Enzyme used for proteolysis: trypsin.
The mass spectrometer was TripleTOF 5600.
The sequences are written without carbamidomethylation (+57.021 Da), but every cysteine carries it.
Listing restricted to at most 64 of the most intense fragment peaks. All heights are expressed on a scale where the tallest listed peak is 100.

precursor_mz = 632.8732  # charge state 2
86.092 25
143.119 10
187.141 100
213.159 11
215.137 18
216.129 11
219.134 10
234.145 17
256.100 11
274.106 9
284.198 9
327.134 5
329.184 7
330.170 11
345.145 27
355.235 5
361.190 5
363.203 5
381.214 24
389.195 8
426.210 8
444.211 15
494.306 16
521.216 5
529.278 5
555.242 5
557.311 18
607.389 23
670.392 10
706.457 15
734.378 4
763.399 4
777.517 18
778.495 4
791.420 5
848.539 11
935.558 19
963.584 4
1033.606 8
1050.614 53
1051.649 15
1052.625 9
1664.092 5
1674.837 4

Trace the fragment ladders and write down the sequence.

The precursor appears at m/z 632.8732 with charge 2+; its neutral mass is 1263.732 Da.

Beginning at water plus a proton (19.018), read the y ions from the C-terminus:
y2 234.145: +215.127 = possibly K + S (order not shown)
y3 381.214: +147.069 = F
y4 494.306: +113.092 = L/I
y5 607.389: +113.083 = L/I
y6 706.457: +99.068 = V
y8 848.539: +142.082 = a gap consistent with A + A
y9 935.558: +87.019 = S
From the final y ion to the full peptide (MH+): 329.18 = a gap, not read here

b series (read from the N-terminus; start 1.007, a proton):
b2 215.137: +214.130 = possibly L/I + T (order not shown)
b3 330.170: +115.033 = D

Combined: [214.130 Da]DS[142.082 Da]VLLF[215.127 Da]. These steps give only the mass of each gap. L is written for L/I.

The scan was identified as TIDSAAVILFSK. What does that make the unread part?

The gap of 214.130 is TI, calculated 214.132.
The gap of 142.082 is AA, calculated 142.074.
The gap of 215.127 is SK, calculated 215.127.
Whole peptide: calculated 1263.707 Da, measured 1263.732.

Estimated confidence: near certain
Fragment ions: 187.14 = a2, 1050.61 = y10, 345.15 = int(DSAA), 381.21 = y3, 607.39 = y5, 935.56 = y9, 215.14 = b2, 777.52 = y7, 234.15 = y2, 494.31 = y4, 706.46 = y6, 216.13 = y2-H2O, 213.16 = int(VI), 256.10 = int(DSA-H2O), 330.17 = b3, 848.54 = y8, 274.11 = int(DSA), 284.20 = int(AVI), 1033.61 = y10-NH3, 329.18 = int(SAAV), 355.24 = int(AAVI), 363.20 = y3-H2O